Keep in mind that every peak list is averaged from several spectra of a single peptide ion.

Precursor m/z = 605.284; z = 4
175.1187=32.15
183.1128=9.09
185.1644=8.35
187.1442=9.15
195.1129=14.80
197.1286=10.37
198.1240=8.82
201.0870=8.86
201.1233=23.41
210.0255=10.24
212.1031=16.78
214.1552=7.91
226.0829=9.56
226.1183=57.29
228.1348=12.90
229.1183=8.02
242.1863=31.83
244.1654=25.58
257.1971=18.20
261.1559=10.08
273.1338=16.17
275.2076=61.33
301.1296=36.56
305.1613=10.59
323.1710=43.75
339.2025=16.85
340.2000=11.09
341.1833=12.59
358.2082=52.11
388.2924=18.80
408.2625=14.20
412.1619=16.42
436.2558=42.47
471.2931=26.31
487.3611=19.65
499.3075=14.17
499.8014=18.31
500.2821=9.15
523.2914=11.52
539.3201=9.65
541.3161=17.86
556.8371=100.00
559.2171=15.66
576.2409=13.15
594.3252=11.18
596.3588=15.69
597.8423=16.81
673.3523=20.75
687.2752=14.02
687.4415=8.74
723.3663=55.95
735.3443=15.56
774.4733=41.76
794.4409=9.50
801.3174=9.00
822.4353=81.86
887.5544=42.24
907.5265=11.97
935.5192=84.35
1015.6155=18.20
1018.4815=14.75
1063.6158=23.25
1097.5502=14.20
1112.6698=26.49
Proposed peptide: HYEEQNENAMRFPVSDLPNK - fairly high, 90%
Elemental formula: C104H156N30O35S; Monoisotopic mass: 2417.1070 Da; Matched intensity: 16%; From protein: Probable cyclic di-GMP phosphodiesterase PdeK (pdeK, P37649); Location: 234-253; Protein's organism: Escherichia coli; Stretches of unproven order: H1-Y2, E7-V14, S15-D16, N19-K20
Peaks accounted for:
261.1559  y2
273.1338  a2
301.1296  b2
340.2000  y3-H2O
341.1833  y3-NH3
358.2082  y3
412.1619  b3-H2O
471.2931  y4
559.2171  b4
673.3523  y6
687.2752  b5
801.3174  b6

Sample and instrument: Biological source: Escherichia coli. Which fragmentation method? HCD.